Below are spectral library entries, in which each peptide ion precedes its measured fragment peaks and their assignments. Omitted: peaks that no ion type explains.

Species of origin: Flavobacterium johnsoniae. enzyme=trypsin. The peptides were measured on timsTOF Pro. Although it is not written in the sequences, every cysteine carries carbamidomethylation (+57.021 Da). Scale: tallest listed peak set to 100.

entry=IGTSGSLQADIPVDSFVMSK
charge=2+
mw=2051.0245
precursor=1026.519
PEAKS
peak_mz=315.128 abundance=6 assignment=internal-QAD, peak_mz=365.184 abundance=33 assignment=y_3, peak_mz=503.247 abundance=7 assignment=b_6, peak_mz=598.321 abundance=21 assignment=b_7-H2O,
peak_mz=611.320 abundance=6 assignment=y_5, peak_mz=698.355 abundance=16 assignment=y_6, peak_mz=726.380 abundance=9 assignment=b_8-H2O, peak_mz=744.389 abundance=45 assignment=b_8,
peak_mz=912.436 abundance=11 assignment=y_8, peak_mz=930.455 abundance=19 assignment=b_10, peak_mz=969.969 abundance=11 assignment=y_19(2+), peak_mz=1009.504 abundance=100 assignment=y_9,
peak_mz=1043.544 abundance=24 assignment=b_11, peak_mz=1237.611 abundance=8 assignment=y_11, peak_mz=1308.646 abundance=11 assignment=y_12
END
Match probability: 0.99

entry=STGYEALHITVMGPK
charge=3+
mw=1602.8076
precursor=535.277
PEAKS
peak_mz=301.183 abundance=7 assignment=y_3, peak_mz=364.149 abundance=20 assignment=internal-YEA, peak_mz=432.226 abundance=4 assignment=y_4, peak_mz=589.320 abundance=12 assignment=y_11-H2O(2+),
peak_mz=632.346 abundance=14 assignment=y_6, peak_mz=643.327 abundance=12 assignment=b_12-H2O(2+), peak_mz=679.858 abundance=15 assignment=y_12(2+), peak_mz=745.423 abundance=20 assignment=y_7,
peak_mz=882.491 abundance=23 assignment=y_8, peak_mz=1066.612 abundance=6 assignment=y_10, peak_mz=1195.652 abundance=30 assignment=y_11, peak_mz=1415.740 abundance=100 assignment=y_13
END
Match probability: 0.99

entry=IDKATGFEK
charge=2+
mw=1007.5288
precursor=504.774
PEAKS
peak_mz=229.117 abundance=7 assignment=b_2, peak_mz=339.209 abundance=7 assignment=b_3-H2O, peak_mz=357.215 abundance=8 assignment=b_3, peak_mz=382.207 abundance=17 assignment=y_7-NH3(2+),
peak_mz=390.714 abundance=31 assignment=y_7(2+), peak_mz=405.209 abundance=6 assignment=y_3-H2O, peak_mz=423.226 abundance=6 assignment=y_3, peak_mz=462.236 abundance=5 assignment=y_4-H2O,
peak_mz=581.296 abundance=22 assignment=y_5, peak_mz=634.321 abundance=30 assignment=y_6-H2O, peak_mz=652.331 abundance=66 assignment=y_6, peak_mz=733.392 abundance=4 assignment=b_7,
peak_mz=780.430 abundance=20 assignment=y_7, peak_mz=844.422 abundance=5 assignment=b_8-H2O, peak_mz=895.451 abundance=100 assignment=y_8
END
Match probability: 0.99